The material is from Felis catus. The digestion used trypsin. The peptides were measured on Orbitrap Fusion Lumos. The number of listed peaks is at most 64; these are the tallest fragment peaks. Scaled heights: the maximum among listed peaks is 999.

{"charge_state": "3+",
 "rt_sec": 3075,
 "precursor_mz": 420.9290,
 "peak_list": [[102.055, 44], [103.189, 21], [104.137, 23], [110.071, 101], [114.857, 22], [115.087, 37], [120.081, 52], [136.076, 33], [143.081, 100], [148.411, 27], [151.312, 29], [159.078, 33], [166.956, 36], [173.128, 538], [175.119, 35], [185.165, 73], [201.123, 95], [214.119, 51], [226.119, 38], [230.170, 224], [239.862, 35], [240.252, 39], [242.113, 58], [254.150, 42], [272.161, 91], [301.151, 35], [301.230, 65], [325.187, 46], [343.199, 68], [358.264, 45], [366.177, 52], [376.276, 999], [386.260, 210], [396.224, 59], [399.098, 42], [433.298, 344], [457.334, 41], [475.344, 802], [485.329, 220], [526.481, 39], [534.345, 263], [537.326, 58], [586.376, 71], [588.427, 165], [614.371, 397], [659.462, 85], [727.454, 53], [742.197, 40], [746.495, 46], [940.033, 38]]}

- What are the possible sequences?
  SIAAATSALVK(+229.16)
Probability: 99%

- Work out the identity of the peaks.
  y1 (376.276), y2 (475.344), y3 (588.427), y4 (659.462), y5 (746.495), b2 (201.123), b3 (272.161), b4 (343.199), y1-H2O (358.264), y2-H2O (457.334), b3-H2O (254.150), b4-H2O (325.187), b5-H2O (396.224), a2 (173.128), internal-AA-CO (115.087), internal-AA (143.081), internal-SA (159.078), internal-AAA (214.119), whole tag (230.170)

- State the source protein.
  Talin 1 (TLN1, A0ABI7X3Y4), residues 2368 to 2378; number of other genes with the same peptide: 1.